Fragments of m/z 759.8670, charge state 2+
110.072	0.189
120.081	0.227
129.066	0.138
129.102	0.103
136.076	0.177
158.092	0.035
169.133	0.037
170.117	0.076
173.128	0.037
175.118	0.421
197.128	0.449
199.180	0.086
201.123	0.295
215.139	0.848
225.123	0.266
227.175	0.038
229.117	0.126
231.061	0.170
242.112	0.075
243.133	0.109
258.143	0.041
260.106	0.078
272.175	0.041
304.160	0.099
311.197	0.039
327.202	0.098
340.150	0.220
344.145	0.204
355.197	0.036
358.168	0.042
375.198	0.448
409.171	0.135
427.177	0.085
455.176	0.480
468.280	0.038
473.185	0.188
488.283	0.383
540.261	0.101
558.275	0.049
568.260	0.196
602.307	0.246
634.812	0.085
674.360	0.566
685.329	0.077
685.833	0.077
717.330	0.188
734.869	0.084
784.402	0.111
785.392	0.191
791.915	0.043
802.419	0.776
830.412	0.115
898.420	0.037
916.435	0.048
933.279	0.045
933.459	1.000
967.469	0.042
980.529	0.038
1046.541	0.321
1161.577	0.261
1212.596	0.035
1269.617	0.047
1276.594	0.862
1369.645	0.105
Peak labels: 175.118: y1 +R, 304.160: y2 +E, 375.198: y3 +A, 488.283: y4 +I, 674.360: y5 +W, 802.419: y6 +Q, 933.459: y7 +M, 1046.541: y8 +L, 1161.577: y9 +D, 1276.594: y10 +D, 243.133: b2 +EI, 473.185: b4 +DD, 158.092: y1-NH3, 784.402: y6-H2O, 785.392: y6-NH3, 916.435: y7-NH3, 225.123: b2-H2O, 340.150: b3-H2O, 455.176: b4-H2O, 568.260: b5-H2O, 215.139: a2, 201.123: int ID-CO, 229.117: int ID, 231.061: int DD, 260.106: int MQ, 344.145: int IDD
Candidate: EIDDLMQWIAER (99%)
Elemental formula: C66H103N17O22S
Monoisotopic mass: 1517.7184 Da
Explained intensity: 71%
Cleavages seen: 10 of 11
Observed mass: 1517.719 Da

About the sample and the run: The sample was prepared from Mytilus edulis. Recorded for this sample: material: digestive gland mitochondria; extract: phosphoprotein enrichment; treatment: normoxic control. The protein sample was treated with trypsin for digestion. The mass spectrometer was Q Exactive.